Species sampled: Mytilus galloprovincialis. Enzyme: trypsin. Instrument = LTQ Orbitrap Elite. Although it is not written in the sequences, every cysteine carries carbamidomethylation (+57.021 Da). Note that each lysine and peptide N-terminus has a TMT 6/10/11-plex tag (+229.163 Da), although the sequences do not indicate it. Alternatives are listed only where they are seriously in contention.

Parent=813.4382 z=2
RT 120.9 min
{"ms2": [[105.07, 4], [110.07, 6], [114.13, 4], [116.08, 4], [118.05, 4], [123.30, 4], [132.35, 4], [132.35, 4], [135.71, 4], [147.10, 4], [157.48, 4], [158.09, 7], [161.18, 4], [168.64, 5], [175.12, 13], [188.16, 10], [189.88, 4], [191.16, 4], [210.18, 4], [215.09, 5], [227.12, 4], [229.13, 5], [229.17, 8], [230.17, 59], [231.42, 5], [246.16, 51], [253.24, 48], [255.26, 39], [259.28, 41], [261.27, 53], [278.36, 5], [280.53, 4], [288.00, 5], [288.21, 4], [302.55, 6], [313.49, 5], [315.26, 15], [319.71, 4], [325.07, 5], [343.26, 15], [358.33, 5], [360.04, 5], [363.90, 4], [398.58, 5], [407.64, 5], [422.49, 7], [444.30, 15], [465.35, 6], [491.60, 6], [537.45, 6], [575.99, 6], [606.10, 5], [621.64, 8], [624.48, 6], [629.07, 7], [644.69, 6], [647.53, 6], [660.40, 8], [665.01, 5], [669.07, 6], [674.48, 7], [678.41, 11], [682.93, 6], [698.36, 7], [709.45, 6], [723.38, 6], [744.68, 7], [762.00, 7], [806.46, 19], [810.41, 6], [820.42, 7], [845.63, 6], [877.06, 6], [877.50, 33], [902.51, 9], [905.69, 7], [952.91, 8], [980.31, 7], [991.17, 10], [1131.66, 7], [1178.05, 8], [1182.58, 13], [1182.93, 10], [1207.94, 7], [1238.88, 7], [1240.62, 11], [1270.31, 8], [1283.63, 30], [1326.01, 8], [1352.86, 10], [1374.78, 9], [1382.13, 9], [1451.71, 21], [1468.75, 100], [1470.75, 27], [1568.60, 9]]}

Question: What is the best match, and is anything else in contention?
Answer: ITFSQAISTSDAR, near certain

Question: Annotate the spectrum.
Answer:
158.09 → y1-NH3
175.12 → y1
229.13 → y2-NH3
230.17 → cleaved tag
246.16 → y2
315.26 → a1
343.26 → b1
444.30 → b2
660.40 → b4-H2O
678.41 → b4
806.46 → b5
820.42 → y8
877.50 → b6
1182.58 → y11
1283.63 → y12

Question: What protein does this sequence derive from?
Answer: Dynein axonemal heavy chain 7 (MGAL_10B016039, A0A8B6FCI2), residues 1112 to 1124.